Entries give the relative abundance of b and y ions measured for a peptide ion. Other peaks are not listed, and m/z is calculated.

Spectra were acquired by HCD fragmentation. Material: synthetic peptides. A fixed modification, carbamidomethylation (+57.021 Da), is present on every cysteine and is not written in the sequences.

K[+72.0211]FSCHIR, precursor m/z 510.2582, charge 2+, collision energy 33
"175.119","100.0" (y1+)
"288.203","41.0" (y2+)
"348.192","33.0" (b2+)
"425.262","42.7" (y3+)
"435.224","24.5" (b3+)

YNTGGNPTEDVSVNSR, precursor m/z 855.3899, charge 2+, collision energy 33
"175.119","28.3" (y1+)
"262.151","10.5" (y2+)
"278.114","17.4" (b2+)
"376.194","7.2" (y3+)
"475.262","6.9" (y4+)
"552.270","11.7" (y10++)
"562.294","19.6" (y5+)
"607.247","4.3" (b6+)
"661.363","23.8" (y6+)
"776.390","19.2" (y7+)
"905.432","13.7" (y8+)
"1006.480","10.6" (y9+)
"1103.533","100.0" (y10+)
"1217.576","9.6" (y11+)
"1274.597","10.1" (y12+)
"1331.619","17.3" (y13+)
"1432.666","6.5" (y14+)

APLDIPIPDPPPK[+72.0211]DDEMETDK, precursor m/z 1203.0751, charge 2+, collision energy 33
"147.113","2.7" (y1+)
"169.097","7.0" (b2+)
"262.140","2.1" (y2+)
"282.181","6.1" (b3+)
"363.187","3.0" (y3+)
"397.208","47.6" (b4+)
"492.230","2.0" (y4+)
"510.292","23.0" (b5+)
"607.345","7.9" (b6+)
"623.271","2.6" (y5+)
"640.272","1.6" (y10++)
"688.798","4.9" (y11++)
"720.429","5.4" (b7+)
"737.324","33.5" (y12++)
"752.313","1.8" (y6+)
"843.364","2.9" (y14++)
"867.340","6.3" (y7+)
"932.509","3.9" (b9+)
"982.367","2.6" (y8+)
"1279.536","13.0" (y10+)
"1376.589","13.2" (y11+)
"1473.641","100.0" (y12+)
"1685.721","6.5" (y14+)
"1895.858","2.6" (y16+)

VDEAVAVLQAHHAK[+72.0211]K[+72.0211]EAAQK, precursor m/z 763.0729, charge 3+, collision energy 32
"138.089","0.9" (y2++)
"147.113","22.1" (y1+)
"215.103","46.1" (b2+)
"275.171","21.0" (y2+)
"344.145","36.2" (b3+)
"346.208","11.7" (y3+)
"415.182","59.9" (b4+)
"417.246","15.7" (y4+)
"514.251","9.2" (b5+)
"546.288","8.3" (y5+)
"585.288","9.1" (b6+)
"635.831","1.6" (b12++)
"646.341","6.4" (y10++)
"671.349","1.8" (b13++)
"681.860","1.9" (y11++)
"684.356","0.9" (b7+)
"745.889","9.1" (y12++)
"802.431","43.5" (y13++)
"851.965","40.6" (y14++)
"871.465","0.5" (b15++)
"887.484","100.0" (y15++)
"935.987","1.8" (b16++)
"937.018","40.9" (y16++)
"946.520","5.9" (y7+)
"971.505","1.6" (b17++)
"972.537","5.9" (y17++)
"1017.557","4.3" (y8+)
"1037.058","10.9" (y18++)
"1094.572","16.6" (y19++)
"1154.616","11.2" (y9+)
"1291.675","7.8" (y10+)
"1362.712","5.1" (y11+)